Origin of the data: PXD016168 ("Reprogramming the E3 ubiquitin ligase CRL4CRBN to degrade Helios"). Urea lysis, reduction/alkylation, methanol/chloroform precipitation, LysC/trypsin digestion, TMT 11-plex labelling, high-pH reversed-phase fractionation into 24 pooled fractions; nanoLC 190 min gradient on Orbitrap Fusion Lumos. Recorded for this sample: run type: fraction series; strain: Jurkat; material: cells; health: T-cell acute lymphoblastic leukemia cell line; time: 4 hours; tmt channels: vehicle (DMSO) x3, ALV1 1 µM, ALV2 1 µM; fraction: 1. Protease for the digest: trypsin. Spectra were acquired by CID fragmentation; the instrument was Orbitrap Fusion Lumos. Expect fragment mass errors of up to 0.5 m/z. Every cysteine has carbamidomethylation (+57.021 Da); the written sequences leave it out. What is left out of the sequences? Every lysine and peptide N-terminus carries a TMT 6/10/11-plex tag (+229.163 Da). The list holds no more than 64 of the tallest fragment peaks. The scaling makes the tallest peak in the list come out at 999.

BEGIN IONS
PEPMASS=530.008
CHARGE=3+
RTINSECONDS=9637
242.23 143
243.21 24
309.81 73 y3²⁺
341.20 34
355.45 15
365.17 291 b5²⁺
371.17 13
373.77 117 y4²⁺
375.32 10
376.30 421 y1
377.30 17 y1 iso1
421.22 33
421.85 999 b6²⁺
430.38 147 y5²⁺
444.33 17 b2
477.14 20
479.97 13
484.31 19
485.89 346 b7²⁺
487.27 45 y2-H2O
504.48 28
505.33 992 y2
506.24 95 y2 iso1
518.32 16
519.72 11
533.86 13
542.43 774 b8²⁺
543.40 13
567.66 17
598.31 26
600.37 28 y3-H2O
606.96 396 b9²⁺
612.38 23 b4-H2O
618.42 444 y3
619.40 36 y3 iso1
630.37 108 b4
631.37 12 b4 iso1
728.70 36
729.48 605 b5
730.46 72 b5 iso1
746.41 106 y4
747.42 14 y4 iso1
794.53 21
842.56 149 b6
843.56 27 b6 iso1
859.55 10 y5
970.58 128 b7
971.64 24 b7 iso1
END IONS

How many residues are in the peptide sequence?
10 residues in total.

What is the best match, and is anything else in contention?
  TISVVLQLEK	confident, 99%

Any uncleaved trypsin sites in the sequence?
Zero.